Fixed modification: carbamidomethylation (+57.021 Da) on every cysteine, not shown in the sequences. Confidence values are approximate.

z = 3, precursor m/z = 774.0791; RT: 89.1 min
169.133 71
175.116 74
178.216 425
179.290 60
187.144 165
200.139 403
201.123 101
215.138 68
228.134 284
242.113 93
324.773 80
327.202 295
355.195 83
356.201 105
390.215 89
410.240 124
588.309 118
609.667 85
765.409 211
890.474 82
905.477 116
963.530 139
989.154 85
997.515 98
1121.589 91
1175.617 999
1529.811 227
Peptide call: NLVTISYPSGIPDGQLQAYRK, probability 90%
Molecular formula: C104H166N28O32; Precursor mass error: -2.9 ppm; Matched intensity: 71%; Backbone bonds with an ion: 5 of 20; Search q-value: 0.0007; Protein match: Ufm1-specific protease 2 (UFSP2, Q9NUQ7); Protein's organism: Homo sapiens
Fragment assignments: 187.144 int(TI-CO), 200.139 a2, 201.123 int(VT), 215.138 int(TI), 228.134 b2, 242.113 int(PSG), 327.202 b3, 355.195 int(PSGI), 410.240 b4-H2O, 588.309 y10++, 765.409 y14++, 963.530 y8, 997.515 y18++, 1175.617 y10, 1529.811 y14

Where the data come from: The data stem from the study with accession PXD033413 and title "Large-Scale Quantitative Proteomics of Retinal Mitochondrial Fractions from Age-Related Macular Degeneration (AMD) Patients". The sample derives from Homo sapiens. Sample details: material: retinal pigment epithelium, organelle-enriched fraction; clinical group: no AMD (Minnesota Grading System stage 1). Proteolysis was carried out with trypsin. Analysis was carried out on Orbitrap Fusion Lumos.